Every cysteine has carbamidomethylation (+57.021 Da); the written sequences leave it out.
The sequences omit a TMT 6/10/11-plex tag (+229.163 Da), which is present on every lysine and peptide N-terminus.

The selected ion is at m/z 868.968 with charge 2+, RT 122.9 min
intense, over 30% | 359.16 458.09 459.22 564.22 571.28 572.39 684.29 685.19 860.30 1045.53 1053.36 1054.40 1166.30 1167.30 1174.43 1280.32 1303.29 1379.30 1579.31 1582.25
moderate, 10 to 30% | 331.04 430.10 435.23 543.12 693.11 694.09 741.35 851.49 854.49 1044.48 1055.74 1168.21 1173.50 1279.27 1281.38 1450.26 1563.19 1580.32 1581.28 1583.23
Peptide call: EVILGSSEEEFIR (confidence 99%)
Mods: only the fixed ones | Molecular formula: C74[13C]4H126N17[15N]O26 | Calculated mass: 1735.9195 Da | Share of listed intensity explained: 41% | Bonds covered: 8 of 12 | From protein: 1-phosphatidylinositol 3-phosphate 5-kinase (Pikfyve, Q9Z1T6) | Order taken from the database: S6-E8, F11-R13
Peaks accounted for:
| m/z | ion |
|---|---|
| 331.04 | a1 |
| 359.16 | b1 |
| 430.10 | a2 |
| 435.23 | y3 |
| 458.09 | b2 |
| 543.12 | a3 |
| 564.22 | y4 |
| 571.28 | b3 |
| 684.29 | b4 |
| 693.11 | y5 |
| 741.35 | b5 |
| 860.30 | p-H2O 2+ |
| 1044.48 | b8 |
| 1053.36 | y9 |
| 1166.30 | y10 |
| 1173.50 | b9 |

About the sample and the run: Species listed for the study: Homo sapiens and Mus musculus. Experimental condition: material: hippocampus; tmt channels: Ubqln2 knockout and wild type littermates mixed; method: TMT10-plex SPS-MS3, Orbitrap Fusion; fraction: 9. Proteins were cut into peptides with trypsin. The spectra were recorded with CID fragmentation. The fragment scans are low resolution (about ±0.5 m/z).